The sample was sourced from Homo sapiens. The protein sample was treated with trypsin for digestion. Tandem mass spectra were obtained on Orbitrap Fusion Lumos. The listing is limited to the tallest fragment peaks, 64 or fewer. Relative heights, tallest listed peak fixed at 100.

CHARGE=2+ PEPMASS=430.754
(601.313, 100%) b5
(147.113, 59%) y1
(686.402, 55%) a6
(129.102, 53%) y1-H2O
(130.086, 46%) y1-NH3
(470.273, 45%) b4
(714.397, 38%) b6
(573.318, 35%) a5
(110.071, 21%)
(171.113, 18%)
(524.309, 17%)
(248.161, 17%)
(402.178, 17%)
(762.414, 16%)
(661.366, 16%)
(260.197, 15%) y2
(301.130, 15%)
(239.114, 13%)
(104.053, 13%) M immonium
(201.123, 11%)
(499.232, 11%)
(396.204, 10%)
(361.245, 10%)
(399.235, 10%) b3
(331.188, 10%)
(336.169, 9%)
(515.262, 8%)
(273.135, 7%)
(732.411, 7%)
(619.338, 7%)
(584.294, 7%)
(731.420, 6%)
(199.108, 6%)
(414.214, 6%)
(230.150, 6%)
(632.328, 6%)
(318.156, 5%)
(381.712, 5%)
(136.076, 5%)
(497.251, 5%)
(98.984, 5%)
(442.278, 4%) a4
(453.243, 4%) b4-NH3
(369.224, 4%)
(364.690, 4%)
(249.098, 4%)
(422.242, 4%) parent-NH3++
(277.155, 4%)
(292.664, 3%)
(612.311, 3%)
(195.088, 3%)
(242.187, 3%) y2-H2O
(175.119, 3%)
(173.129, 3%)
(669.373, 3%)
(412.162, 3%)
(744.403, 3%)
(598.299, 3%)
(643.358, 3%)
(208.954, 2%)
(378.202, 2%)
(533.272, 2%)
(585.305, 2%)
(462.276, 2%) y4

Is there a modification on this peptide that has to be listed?
Modifications to report: none.

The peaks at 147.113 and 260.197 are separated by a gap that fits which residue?
Gap 113.084: leucine or isoleucine (L/I), residue mass 113.084.

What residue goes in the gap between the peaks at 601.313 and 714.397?
It works out to 113.084, which fits leucine or isoleucine (L/I) (residue mass 113.084).

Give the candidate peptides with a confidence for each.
{"RLEAMLK": "fairly high, 95%"}

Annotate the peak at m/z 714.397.
The signal at m/z 714.397 corresponds to b6, namely the first 6 residues (RLEAML), charge 1+.

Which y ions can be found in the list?
y1, y2 and y4.

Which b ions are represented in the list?
b3, b4, b5 and b6.